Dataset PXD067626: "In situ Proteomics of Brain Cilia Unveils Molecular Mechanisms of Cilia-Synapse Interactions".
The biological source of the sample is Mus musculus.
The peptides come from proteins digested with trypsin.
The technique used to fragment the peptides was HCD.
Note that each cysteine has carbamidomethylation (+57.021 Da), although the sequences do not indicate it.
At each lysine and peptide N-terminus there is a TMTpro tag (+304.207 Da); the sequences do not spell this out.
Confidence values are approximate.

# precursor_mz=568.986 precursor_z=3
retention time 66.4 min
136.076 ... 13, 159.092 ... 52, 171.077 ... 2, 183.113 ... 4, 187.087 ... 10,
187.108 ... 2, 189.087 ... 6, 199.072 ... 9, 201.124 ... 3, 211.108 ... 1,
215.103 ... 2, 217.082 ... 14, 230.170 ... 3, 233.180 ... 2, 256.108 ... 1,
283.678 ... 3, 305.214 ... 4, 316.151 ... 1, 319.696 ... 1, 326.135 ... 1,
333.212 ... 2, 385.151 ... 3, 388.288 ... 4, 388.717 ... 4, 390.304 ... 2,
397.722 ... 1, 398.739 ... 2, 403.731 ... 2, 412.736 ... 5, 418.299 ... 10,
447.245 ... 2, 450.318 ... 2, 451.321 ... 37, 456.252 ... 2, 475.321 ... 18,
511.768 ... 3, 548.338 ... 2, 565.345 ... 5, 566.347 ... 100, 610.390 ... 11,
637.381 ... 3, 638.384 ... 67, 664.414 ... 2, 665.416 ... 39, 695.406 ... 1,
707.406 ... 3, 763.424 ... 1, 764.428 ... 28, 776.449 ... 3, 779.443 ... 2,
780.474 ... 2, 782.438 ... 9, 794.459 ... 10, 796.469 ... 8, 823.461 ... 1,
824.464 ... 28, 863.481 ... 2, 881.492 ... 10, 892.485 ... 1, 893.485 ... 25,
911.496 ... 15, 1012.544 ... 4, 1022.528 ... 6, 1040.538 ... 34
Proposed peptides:
* IGYWSEVDK: high
Monoisotopic mass: 1703.9380 Da | Intensity explained: 82% | Backbone bonds with an ion: 8 of 8 | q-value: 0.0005 | Species: Mus musculus
Interpreted peaks: 136.076: Imm-Y, 159.092: Imm-W, 187.108: int(VD-CO), 189.087: int(SE-CO), 199.072: int(SE-H2O), 215.103: int(VD), 217.082: int(SE), 283.678: y2++, 305.214: whole tag, 316.151: int(SEV), 333.212: y3++, 390.304: a1, 418.299: b1, 451.321: y1, 475.321: b2, 548.338: y2-H2O, 566.347: y2, 610.390: a3, 638.384: b3, 665.416: y3, 776.449: y4-H2O, 794.459: y4, 796.469: a4, 824.464: b4, 863.481: y5-H2O, 881.492: y5, 893.485: b5-H2O, 911.496: b5, 1012.544: a6, 1022.528: b6-H2O, 1040.538: b6